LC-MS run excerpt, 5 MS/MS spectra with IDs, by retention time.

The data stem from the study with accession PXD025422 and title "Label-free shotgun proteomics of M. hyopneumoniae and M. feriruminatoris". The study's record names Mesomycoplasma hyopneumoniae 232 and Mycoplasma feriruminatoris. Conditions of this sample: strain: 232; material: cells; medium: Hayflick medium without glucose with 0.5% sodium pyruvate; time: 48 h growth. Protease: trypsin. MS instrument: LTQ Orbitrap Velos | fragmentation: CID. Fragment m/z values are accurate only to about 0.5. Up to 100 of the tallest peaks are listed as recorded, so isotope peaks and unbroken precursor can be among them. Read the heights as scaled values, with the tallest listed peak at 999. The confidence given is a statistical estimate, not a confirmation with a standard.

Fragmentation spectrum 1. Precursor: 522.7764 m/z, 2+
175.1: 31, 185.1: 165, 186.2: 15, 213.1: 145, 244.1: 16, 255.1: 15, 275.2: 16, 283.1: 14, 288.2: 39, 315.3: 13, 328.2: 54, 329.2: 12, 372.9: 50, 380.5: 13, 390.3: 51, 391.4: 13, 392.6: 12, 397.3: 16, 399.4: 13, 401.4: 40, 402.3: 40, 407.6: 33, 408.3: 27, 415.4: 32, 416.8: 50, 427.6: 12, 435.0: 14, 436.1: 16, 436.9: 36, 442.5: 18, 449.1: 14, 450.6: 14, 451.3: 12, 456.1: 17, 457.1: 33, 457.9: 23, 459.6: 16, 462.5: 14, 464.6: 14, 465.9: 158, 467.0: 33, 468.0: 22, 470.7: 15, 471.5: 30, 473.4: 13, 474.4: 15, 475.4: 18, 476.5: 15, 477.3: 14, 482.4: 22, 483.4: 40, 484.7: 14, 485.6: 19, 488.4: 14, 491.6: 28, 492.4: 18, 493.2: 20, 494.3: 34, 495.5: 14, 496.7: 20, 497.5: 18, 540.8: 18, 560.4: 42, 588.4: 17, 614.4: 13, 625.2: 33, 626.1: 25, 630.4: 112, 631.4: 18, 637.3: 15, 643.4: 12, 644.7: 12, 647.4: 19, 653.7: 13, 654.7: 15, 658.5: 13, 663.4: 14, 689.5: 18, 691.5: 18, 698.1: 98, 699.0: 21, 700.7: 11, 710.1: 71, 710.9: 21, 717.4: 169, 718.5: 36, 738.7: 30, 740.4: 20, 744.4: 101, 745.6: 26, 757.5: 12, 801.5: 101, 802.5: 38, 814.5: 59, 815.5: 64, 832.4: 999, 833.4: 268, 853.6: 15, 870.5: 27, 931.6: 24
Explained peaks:
m/z 175.1: y1
m/z 288.2: y2
m/z 402.3: y3
m/z 630.4: y5
m/z 717.4: y6
m/z 832.4: y7
m/z 416.8: y7^2
m/z 931.6: y8
m/z 213.1: b2
m/z 328.2: b3
m/z 415.4: b4
m/z 870.5: b8
m/z 814.5: y7-H2O
m/z 815.5: y7-NH3
m/z 740.4: b7-NH3
m/z 185.1: a2
m/z 631.4: y5 isotope
m/z 718.5: y6 isotope
m/z 833.4: y7 isotope
Match: LVDSNNNIR
Estimated probability: 0.99
Modifications: none; Monoisotopic mass: 1043.5360 Da; Intensity explained: 53%; Bonds covered: 7 of 8; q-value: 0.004; Organism: Mesomycoplasma hyopneumoniae

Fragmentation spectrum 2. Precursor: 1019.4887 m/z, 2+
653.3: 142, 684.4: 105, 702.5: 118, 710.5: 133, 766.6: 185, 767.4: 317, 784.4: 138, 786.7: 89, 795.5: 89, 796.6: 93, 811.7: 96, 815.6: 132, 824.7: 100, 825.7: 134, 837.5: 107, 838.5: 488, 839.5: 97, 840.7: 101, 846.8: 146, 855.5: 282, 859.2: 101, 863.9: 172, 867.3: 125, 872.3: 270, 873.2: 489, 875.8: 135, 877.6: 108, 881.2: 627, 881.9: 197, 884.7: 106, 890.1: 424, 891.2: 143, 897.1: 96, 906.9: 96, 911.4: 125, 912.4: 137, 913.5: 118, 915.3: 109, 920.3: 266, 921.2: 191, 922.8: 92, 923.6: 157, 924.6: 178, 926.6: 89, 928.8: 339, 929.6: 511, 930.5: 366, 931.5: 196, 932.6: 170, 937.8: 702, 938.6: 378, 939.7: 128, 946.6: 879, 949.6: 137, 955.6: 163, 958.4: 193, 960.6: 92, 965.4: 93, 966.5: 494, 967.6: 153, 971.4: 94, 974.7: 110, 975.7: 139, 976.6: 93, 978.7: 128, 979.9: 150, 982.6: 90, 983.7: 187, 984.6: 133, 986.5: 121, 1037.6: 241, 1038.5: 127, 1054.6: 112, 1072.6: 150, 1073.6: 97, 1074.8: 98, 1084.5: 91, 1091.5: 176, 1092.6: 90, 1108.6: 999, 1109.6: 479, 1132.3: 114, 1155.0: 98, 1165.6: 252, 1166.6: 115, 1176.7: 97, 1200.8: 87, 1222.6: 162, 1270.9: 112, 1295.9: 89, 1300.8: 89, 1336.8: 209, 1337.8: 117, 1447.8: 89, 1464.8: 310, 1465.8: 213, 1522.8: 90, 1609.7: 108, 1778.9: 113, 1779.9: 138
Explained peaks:
m/z 702.5: y7
m/z 930.5: y10
m/z 1072.6: y12
m/z 1200.8: y13
m/z 884.7: y18^2
m/z 710.5: b7
m/z 838.5: b8
m/z 966.5: b9
m/z 1037.6: b10
m/z 1108.6: b11
m/z 1165.6: b12
m/z 1222.6: b13
m/z 1336.8: b14
m/z 1464.8: b15
m/z 1778.9: b19
m/z 890.1: b19^2
m/z 946.6: b20^2
m/z 684.4: y7-H2O
m/z 855.5: y9-H2O
m/z 1054.6: y12-H2O
m/z 949.6: b9-NH3
m/z 1091.5: b11-NH3
m/z 839.5: b8 isotope
m/z 931.5: y10 isotope
m/z 967.6: b9 isotope
m/z 1038.5: b10 isotope
m/z 1073.6: y12 isotope
m/z 1092.6: b11-NH3 isotope
m/z 1109.6: b11 isotope
m/z 1166.6: b12 isotope
m/z 1337.8: b14 isotope
m/z 1465.8: b15 isotope
m/z 1779.9: b19 isotope
Match: GNVSSHQQQAAGGNQGSGLIQ
Estimated probability: 0.99
Modifications: none; Monoisotopic mass: 2036.9624 Da; Intensity explained: 43%; Bonds covered: 12 of 20; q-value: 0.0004; Organism: Mesomycoplasma hyopneumoniae

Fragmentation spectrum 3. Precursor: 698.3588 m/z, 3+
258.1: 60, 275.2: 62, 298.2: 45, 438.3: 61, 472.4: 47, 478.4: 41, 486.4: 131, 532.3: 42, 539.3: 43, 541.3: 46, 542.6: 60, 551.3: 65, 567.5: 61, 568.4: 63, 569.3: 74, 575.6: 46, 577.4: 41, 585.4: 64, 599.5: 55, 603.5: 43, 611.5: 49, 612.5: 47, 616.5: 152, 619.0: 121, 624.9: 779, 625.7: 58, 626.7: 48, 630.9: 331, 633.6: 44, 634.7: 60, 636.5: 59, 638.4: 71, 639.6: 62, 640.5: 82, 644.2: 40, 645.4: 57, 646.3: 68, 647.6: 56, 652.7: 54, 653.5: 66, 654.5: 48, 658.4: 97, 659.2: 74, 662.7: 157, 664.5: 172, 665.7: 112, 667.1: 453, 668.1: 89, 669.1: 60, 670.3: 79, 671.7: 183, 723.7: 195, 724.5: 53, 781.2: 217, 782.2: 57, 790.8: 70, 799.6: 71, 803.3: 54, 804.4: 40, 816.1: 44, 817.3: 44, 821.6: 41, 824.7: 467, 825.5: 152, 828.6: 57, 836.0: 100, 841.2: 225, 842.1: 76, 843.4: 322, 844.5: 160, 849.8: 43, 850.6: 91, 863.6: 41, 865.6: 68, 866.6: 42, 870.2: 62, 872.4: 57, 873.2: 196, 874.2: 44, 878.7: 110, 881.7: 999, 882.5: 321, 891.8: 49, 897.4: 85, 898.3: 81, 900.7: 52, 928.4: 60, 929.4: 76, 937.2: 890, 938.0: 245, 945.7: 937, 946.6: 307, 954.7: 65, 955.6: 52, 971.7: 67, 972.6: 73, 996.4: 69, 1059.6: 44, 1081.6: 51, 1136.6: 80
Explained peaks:
m/z 275.2: y2
m/z 843.4: y7
m/z 971.7: y8
m/z 667.1: y11^2
m/z 723.7: y12^2
m/z 781.2: y13^2
m/z 824.7: y14^2
m/z 881.7: y15^2
m/z 945.7: y16^2
m/z 630.9: y16^3
m/z 664.5: y17^3
m/z 532.3: b5
m/z 616.5: y10^2 or b11-H2O^2
m/z 844.5: y7 isotope
Match: TTQNSDITFIKPENLDQK isolated at M+1
Estimated probability: 0.95
Modifications: none; Monoisotopic mass: 2091.0484 Da; Intensity explained: 36%; Bonds covered: 10 of 17; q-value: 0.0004; Organism: Mesomycoplasma hyopneumoniae

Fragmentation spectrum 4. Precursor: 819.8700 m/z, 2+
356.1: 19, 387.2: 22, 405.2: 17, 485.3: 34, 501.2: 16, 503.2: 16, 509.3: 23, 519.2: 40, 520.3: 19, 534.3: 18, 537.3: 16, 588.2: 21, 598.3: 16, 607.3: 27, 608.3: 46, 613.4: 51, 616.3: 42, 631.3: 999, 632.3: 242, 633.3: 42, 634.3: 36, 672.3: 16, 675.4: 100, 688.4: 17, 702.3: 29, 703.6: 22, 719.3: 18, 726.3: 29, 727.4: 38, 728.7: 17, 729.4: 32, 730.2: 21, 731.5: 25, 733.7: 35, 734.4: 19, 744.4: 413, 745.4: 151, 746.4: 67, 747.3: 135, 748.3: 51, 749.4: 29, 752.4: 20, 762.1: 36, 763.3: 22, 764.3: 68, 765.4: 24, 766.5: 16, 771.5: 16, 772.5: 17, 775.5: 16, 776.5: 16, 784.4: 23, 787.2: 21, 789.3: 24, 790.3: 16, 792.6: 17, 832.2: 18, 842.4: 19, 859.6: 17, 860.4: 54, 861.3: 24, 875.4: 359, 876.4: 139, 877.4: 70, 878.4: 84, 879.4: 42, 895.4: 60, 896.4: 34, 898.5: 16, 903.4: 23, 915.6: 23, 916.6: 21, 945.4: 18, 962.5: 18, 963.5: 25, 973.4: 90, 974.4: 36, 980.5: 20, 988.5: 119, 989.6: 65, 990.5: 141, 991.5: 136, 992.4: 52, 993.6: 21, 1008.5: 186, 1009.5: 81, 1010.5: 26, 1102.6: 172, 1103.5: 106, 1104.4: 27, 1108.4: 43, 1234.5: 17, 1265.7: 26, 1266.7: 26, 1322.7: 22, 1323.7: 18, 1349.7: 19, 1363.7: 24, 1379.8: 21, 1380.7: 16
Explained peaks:
m/z 405.2: y3
m/z 631.3: y5
m/z 744.4: y6
m/z 875.4: y7
m/z 988.5: y8
m/z 1102.6: y9
m/z 1265.7: y10
m/z 1322.7: y11
m/z 1379.8: y12
m/z 764.3: b8
m/z 895.4: b9
m/z 1008.5: b10
m/z 1363.7: b13
m/z 387.2: y3-H2O
m/z 613.4: y5-H2O
m/z 727.4: y6-NH3
m/z 519.2: b6-H2O
m/z 747.3: b8-NH3
m/z 878.4: b9-NH3
m/z 990.5: b10-H2O
m/z 632.3: y5 isotope
m/z 745.4: y6 isotope
m/z 748.3: b8-NH3 isotope
m/z 765.4: b8 isotope
m/z 876.4: y7 isotope
m/z 879.4: b9-NH3 isotope
m/z 896.4: b9 isotope
m/z 989.6: y8 isotope
m/z 1009.5: b10 isotope
m/z 1103.5: y9 isotope
m/z 1323.7: y11 isotope
m/z 1380.7: y12 isotope
Match: GN[Deamidated]SGGYNLMLPEEEK
Estimated probability: 0.90
Modifications: deamidation on N2; Monoisotopic mass: 1637.7243 Da; Intensity explained: 67%; Bonds covered: 10 of 14; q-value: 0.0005; Organism: Mesomycoplasma hyopneumoniae

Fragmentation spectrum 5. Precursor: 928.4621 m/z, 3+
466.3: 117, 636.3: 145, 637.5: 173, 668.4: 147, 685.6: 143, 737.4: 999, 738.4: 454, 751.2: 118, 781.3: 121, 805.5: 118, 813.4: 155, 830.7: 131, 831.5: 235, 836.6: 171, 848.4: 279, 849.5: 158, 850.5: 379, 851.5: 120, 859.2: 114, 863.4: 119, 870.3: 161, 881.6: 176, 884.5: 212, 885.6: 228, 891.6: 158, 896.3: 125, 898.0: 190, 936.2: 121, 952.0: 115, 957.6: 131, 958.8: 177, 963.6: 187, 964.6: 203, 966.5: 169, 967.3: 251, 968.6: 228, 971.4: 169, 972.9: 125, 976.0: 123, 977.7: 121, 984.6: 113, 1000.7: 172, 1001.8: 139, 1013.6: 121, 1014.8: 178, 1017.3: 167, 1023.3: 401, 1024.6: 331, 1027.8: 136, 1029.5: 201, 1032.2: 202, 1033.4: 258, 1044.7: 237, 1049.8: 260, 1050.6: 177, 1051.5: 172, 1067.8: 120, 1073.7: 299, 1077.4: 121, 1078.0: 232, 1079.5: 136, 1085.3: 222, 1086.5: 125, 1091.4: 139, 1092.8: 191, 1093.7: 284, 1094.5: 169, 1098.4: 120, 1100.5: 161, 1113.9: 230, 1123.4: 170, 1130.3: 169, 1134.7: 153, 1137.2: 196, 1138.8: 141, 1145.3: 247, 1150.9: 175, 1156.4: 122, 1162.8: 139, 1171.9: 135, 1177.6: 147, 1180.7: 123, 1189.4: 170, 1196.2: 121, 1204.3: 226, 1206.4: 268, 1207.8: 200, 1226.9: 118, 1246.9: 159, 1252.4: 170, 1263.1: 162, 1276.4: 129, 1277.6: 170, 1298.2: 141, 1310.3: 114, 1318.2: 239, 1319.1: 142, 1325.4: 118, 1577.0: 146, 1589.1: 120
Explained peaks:
m/z 636.3: y5
m/z 737.4: y6
m/z 850.5: y7
m/z 963.6: y8
m/z 1092.8: y9
m/z 848.4: b7
m/z 966.5: b17^2
m/z 1023.3: b18^2
m/z 1073.7: b19^2
m/z 1204.3: b21^2
m/z 1318.2: b23^2 or y23-H2O^2
m/z 738.4: y6 isotope
m/z 849.5: b7 isotope
m/z 851.5: y7 isotope
Match: QENELAYSNINEGLNELITNFDLK isolated at M+2
Estimated probability: 0.95
Modifications: none; Monoisotopic mass: 2780.3505 Da; Intensity explained: 23%; Bonds covered: 7 of 23; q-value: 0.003; Organism: Mesomycoplasma hyopneumoniae